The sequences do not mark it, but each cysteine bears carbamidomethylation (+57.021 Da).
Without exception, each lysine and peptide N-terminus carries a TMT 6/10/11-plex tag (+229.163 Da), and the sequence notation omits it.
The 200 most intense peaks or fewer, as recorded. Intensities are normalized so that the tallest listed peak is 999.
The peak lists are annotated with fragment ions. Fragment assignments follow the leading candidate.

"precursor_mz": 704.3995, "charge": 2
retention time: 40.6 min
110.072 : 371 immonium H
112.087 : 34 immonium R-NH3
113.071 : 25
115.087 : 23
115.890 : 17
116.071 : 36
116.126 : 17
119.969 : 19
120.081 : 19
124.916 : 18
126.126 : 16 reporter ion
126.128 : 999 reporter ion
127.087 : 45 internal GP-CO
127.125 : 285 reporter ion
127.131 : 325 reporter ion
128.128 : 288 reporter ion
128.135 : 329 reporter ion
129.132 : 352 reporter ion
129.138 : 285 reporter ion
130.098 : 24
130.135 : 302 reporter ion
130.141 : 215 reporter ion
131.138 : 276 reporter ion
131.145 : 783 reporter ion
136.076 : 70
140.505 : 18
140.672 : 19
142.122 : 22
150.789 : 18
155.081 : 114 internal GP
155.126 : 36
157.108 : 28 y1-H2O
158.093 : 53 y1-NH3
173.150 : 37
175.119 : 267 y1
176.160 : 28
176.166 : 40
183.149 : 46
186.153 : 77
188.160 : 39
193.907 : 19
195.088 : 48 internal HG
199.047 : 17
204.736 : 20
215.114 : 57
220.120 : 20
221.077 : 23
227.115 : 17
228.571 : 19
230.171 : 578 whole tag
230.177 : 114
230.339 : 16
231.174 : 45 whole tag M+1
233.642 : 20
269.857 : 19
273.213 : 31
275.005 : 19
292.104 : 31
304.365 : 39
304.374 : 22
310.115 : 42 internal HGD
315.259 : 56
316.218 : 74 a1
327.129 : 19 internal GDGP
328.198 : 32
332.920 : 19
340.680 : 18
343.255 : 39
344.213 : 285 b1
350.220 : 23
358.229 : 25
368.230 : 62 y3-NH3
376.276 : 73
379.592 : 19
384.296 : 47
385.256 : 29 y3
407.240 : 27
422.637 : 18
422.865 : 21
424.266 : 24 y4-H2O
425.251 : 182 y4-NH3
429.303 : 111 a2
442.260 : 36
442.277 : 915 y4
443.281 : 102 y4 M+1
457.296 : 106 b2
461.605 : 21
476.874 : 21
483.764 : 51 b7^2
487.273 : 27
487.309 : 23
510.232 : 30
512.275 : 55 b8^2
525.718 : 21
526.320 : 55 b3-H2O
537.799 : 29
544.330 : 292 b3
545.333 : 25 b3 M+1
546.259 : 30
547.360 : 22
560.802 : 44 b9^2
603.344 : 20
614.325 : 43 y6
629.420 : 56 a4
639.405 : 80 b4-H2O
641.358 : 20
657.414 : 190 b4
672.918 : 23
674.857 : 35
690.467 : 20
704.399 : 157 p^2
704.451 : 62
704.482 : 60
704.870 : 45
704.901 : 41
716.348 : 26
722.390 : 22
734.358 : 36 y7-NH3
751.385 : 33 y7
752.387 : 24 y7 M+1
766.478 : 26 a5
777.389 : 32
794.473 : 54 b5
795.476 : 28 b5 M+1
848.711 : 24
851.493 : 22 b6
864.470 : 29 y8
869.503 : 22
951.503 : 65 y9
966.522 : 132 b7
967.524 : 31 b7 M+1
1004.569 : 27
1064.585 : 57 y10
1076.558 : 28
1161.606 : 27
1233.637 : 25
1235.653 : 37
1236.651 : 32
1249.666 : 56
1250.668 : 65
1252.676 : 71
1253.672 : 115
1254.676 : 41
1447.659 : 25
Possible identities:
1. NISLHGDGPLR, probability 99%
Formula: C58[13C]4H103N18[15N]O18
Precursor error: +0.8 ppm
From protein: Proline-, glutamic acid- and leucine-rich protein 1 (PELP1, Q8IZL8)
Organism: Homo sapiens

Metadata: Derived from Homo sapiens. Conditions of this sample: run type: fraction series; material: cells; fraction: 7. Digestion protease: trypsin. Tandem mass spectra were obtained on Q Exactive HF by means of HCD fragmentation.